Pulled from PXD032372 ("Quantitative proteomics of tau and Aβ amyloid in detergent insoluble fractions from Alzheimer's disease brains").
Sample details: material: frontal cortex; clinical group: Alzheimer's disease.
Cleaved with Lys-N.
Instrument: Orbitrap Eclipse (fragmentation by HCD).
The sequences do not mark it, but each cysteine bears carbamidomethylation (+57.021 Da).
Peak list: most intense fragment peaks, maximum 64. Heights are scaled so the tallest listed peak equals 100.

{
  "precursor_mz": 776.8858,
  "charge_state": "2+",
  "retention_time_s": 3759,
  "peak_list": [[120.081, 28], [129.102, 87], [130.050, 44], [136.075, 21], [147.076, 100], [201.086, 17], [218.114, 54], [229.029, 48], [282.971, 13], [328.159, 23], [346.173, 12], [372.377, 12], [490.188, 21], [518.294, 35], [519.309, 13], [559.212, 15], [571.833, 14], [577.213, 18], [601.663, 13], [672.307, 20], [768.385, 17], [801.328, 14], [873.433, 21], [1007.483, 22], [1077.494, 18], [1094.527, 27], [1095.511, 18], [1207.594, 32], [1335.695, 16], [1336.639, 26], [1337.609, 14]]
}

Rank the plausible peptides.
1. KFLEPYNDSIQAQ | 0.99

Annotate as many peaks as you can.
120.08	immonium F
130.05	y1-NH3
136.08	immonium Y
147.08	y1
201.09	y2-NH3
218.11	y2
328.16	y3-H2O
346.17	y3
518.29	b4
768.39	prec-NH3^2
1007.48	b8
1077.49	b9-NH3
1094.53	b9
1207.59	b10

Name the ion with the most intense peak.
The signal at m/z 147.076 corresponds to y1, namely the last residue (Q), charge 1+.

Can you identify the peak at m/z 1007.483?
For m/z 1007.483, the assignment is b8: the first 8 residues (KFLEPYND), charge 1+.

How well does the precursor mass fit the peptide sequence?
m/z calculated: 776.8857. Resulting error: +0.1 ppm.

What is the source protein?
Sodium/potassium-transporting ATPase subunit beta-2 (ATP1B2, P14415), residues 112 to 124.